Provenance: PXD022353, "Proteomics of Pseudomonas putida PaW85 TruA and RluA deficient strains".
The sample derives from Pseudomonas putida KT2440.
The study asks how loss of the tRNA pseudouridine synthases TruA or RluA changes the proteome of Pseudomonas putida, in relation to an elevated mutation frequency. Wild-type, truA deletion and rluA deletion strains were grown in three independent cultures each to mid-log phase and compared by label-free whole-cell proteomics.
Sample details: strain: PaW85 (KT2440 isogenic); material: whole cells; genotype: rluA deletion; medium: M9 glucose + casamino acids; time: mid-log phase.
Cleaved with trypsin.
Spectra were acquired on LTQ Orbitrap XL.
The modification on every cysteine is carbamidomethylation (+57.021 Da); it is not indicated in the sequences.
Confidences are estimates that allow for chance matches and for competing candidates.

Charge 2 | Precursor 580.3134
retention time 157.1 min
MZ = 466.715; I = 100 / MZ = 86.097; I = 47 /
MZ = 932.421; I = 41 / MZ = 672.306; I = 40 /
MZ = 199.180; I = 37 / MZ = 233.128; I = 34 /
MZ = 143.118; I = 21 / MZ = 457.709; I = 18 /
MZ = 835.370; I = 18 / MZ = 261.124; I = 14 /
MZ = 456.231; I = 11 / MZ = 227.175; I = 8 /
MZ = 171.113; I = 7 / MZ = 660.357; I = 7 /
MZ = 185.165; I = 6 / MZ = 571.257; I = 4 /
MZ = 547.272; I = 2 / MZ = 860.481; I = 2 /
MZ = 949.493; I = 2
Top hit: GLESLLAEEAK, good, 90%
Formula: C50H86N12O19
Error: -0.8 ppm
Backbone bonds with an ion: 4 of 10
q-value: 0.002
From protein: Ribosomal RNA large subunit methyltransferase K/L (rlmL, Q88L39)
Protein positions: 14-24
Observed mass: 1158.612 Da
Stretches of unproven order: G1-L2, S4-L5, A7-K11
Marked peaks: 547.272 y5+, 660.357 y6+, 860.481 y8+, 171.113 b2+, 143.118 a2+, 86.097 Imm-L/I